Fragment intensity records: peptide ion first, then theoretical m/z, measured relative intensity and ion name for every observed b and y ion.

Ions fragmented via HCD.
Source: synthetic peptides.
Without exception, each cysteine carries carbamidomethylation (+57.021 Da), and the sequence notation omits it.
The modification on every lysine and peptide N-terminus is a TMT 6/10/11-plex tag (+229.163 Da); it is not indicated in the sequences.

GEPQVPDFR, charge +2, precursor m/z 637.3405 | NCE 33
175.119 <8> <y1>
287.192 <4> <b1>
322.187 <100> <y2>
416.234 <26> <b2>
513.287 <1> <b3>
534.267 <4> <y4>
633.336 <1> <y5>
641.346 <15> <b4>
740.414 <19> <b5>
858.447 <17> <y7>
952.494 <47> <b7>
987.489 <1> <y8>
1099.562 <2> <b8>

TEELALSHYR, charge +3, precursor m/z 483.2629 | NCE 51
175.119 <32> <y1>
238.124 <6> <y3++>
331.218 <29> <b1>
338.182 <24> <y2>
460.260 <83> <b2>
475.241 <8> <y3>
562.273 <16> <y4>
589.303 <100> <b3>
675.357 <6> <y5>
702.387 <17> <b4>
746.394 <5> <y6>
773.424 <3> <b5>

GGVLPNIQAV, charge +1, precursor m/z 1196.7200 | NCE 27
287.192 <2> <b1>
317.182 <2> <y3>
344.213 <2> <b2>
430.266 <1> <y4>
443.282 <23> <b3>
556.366 <100> <b4>
641.362 <28> <y6>
653.418 <3> <b5>
754.446 <8> <y7>
767.461 <18> <b6>
880.545 <36> <b7>
910.536 <1> <y9>
1008.604 <30> <b8>
1079.641 <24> <b9>

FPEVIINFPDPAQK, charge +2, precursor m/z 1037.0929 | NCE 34
376.276 <14> <y1>
377.239 <39> <b1>
474.291 <1> <b2>
504.334 <9> <y2>
516.290 <1> <y7++>
575.371 <3> <y3>
603.334 <15> <b3>
672.424 <100> <y4>
702.402 <21> <b4>
815.486 <21> <b5>
848.977 <3> <y13++>
884.504 <26> <y6>
928.570 <13> <b6>
1031.572 <8> <y7>
1042.613 <12> <b7>
1145.615 <10> <y8>
1189.682 <10> <b8>
1258.699 <8> <y9>
1371.783 <4> <y10>
1401.762 <17> <b10>
1470.852 <1> <y11>
1696.947 <5> <y13>